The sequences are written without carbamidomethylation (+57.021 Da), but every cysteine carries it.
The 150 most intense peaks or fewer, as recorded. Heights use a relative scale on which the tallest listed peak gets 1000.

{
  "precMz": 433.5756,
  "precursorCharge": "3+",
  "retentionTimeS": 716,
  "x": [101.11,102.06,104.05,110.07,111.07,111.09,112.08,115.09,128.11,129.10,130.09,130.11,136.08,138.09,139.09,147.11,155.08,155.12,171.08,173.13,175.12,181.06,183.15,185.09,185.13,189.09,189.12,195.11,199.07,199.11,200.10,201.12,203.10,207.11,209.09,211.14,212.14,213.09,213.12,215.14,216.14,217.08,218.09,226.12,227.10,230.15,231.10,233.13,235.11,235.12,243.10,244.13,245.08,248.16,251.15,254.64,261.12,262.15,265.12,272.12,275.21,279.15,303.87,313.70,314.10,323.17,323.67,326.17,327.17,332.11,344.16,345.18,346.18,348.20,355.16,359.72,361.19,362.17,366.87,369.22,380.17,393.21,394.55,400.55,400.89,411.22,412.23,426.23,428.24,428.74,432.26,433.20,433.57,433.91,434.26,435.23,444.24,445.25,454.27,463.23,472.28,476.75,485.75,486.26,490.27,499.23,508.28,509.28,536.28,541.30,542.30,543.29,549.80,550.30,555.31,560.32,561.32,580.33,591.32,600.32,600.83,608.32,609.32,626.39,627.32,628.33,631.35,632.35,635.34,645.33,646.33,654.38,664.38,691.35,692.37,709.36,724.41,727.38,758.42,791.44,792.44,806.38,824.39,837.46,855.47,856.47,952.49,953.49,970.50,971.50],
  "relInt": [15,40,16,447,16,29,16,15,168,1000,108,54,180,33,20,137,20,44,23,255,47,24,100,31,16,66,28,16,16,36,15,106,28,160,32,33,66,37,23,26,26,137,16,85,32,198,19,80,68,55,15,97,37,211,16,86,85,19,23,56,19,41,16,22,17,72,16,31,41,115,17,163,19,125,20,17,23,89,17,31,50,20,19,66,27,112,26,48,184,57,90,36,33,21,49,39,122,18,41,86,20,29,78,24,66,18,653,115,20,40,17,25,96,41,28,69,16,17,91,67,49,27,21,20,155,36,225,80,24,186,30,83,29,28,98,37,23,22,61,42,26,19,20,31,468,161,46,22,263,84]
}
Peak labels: 147.11 [y1 +K]; 248.16 [y2 +T]; 411.22 [y3 +Y]; 508.28 [y4 +P]; 254.64 [y4^2]; 645.33 [y5 +H]; 323.17 [y5^2]; 758.42 [y6 +I]; 855.47 [y7 +P]; 428.24 [y7^2]; 970.50 [y8 +D]; 485.75 [y8^2]; 549.80 [y9^2 +K]; 366.87 [y9^3]; 600.32 [y10^2 +T]; 400.55 [y10^3]; 201.12 [b2 +VT]; 444.24 [b4 +KD]; 541.30 [b5 +P]; 654.38 [b6 +I]; 791.44 [b7 +H]; 129.10 [y1-H2O]; 130.09 [y1-NH3]; 230.15 [y2-H2O]; 393.21 [y3-H2O]; 490.27 [y4-H2O]; 627.32 [y5-H2O]; 837.46 [y7-H2O]; 952.49 [y8-H2O]; 476.75 [y8-H2O^2]; 591.32 [y10-H2O^2]; 426.23 [b4-H2O]; 173.13 [a2]; 626.39 [a6]; 433.57 [prec^3]; 183.15 [PI-CO internal]; 185.09 [DP-CO internal]; 211.14 [PI internal]; 213.09 [DP internal]; 233.13 [PY-CO internal]; 235.12 [HP internal]; 244.13 [KD internal]; 251.15 [IH internal]; 261.12 [PY internal]; 265.12 [YT internal]; 326.17 [DPI internal]; 327.17 [TKD-H2O internal]; 344.16 [PYT-H2O internal]; 345.18 [TKD internal]; 348.20 [PIH internal]; 362.17 [PYT internal]; 454.27 [KDPI internal]; 463.23 [DPIH internal]; 499.23 [HPYT internal]; 608.32 [PIHPY internal]; 709.36 [PIHPYT internal]; 101.11 [imm. K]; 110.07 [imm. H]; 136.08 [imm. Y]; 111.07 [imm. H M+1]; 130.11 [y1-H2O M+1]; 323.67 [y5^2 M+1]; 346.18 [TKD internal M+1]; 400.89 [y10^3 M+1]; 412.23 [y3 M+1]; 428.74 [y7^2 M+1]; 433.91 [prec^3 M+1]; 445.25 [b4 M+1]; 486.26 [y8^2 M+1]; 509.28 [y4 M+1]; 542.30 [b5 M+1]; 550.30 [y9^2 M+1]; 600.83 [y10^2 M+1]; 609.32 [PIHPY internal M+1]; 628.33 [y5-H2O M+1]; 646.33 [y5 M+1]; 792.44 [b7 M+1]; 856.47 [y7 M+1]; 953.49 [y8-H2O M+1]; 971.50 [y8 M+1]
Top candidate: VTKDPIHPYTK
Certainty: 99%
Elemental formula: C60H95N15O17
Calculated mass: 1297.7030 Da
Precursor error: +1.5 ppm
Matched intensity: 73%
Cleavages seen: 10 of 10
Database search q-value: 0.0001
Source protein: Titin (TTN, Q8WZ42)
Precursor neutral mass: 1297.705 Da

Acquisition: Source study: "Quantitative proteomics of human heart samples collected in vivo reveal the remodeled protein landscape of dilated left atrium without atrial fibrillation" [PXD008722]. This one is from Homo sapiens. The proteins underwent trypsin digestion. The spectra come from Q Exactive, and fragmentation was by HCD.